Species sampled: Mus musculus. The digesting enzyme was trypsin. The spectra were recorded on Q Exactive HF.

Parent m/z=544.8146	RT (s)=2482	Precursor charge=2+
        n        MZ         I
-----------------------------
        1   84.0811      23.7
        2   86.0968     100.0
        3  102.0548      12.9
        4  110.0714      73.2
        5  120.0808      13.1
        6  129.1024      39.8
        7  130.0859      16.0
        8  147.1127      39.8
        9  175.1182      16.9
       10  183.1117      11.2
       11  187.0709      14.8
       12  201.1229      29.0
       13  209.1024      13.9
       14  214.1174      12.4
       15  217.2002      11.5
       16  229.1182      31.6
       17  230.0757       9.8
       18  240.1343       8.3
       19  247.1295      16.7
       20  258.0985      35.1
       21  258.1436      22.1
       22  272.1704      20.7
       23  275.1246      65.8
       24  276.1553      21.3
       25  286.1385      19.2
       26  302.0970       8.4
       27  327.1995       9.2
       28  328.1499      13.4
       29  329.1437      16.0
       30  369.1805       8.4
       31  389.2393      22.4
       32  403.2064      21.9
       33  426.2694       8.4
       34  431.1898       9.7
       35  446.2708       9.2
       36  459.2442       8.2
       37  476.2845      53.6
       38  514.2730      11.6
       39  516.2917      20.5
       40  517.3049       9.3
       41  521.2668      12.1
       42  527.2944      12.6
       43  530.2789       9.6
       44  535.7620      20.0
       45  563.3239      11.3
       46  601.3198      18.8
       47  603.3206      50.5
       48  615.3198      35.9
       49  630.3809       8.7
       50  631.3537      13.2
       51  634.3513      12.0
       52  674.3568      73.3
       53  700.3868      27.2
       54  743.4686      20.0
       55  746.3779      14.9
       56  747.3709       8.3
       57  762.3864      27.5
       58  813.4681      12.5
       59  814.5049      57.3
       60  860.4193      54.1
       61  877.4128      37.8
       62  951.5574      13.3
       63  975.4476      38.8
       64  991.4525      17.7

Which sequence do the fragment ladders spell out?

Since the precursor at m/z 544.8146 has charge 2+, its neutral mass is 1087.615 Da.

Starting from water plus a proton (19.018), the y series reads from the C-terminus:
y1 147.1127: +128.0949 = K
y2 276.1553: +129.0426 = E
y3 389.2393: +113.0840 = L/I
y(n) 630.3809: +241.1416 = a gap (could be L/I + Q, in either order)
y(n) 743.4686: +113.0877 = L/I
y(n) 814.5049: +71.0363 = A
y(n) 951.5574: +137.0525 = H
Last y ion to whole peptide (MH+): 137.06 = H

Series: b; read from: N-terminus; start: a proton (1.007):
b2 275.1246: +274.1173 = maybe H + H
b4 459.2442: +184.1196 = a gap (could be A + L/I, in either order)
b5 530.2789: +71.0347 = A
b6 601.3198: +71.0409 = A
b7 700.3868: +99.0670 = V
b8 813.4681: +113.0813 = L/I
From the last b ion up to MH+ less water: 257.14 = a gap (could be E + K, or R + T, in either order)

HHAIAAVLEK is the matched peptide, and its calculated mass is 1087.614 Da. The steps do not tell L from I, so the letters chosen there are not shown by the ladders.

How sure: near certain
Fragment ions:
immonium K-NH3	84.0811
immonium L/I	86.0968
immonium E	102.0548
immonium H	110.0714
y_1-H2O	129.1024
y_1-NH3	130.0859
y_1	147.1127
HA internal	209.1024
a_2	247.1295
y_2-H2O	258.1436
b_2	275.1246
y_2	276.1553
AIAA internal	327.1995
b_3-H2O	328.1499
y_3	389.2393
b_4	459.2442
y_9++	476.2845
b_5	530.2789
b_6	601.3198
y_6	630.3809
b_7	700.3868
y_7	743.4686
b_8	813.4681
y_8	814.5049
y_9	951.5574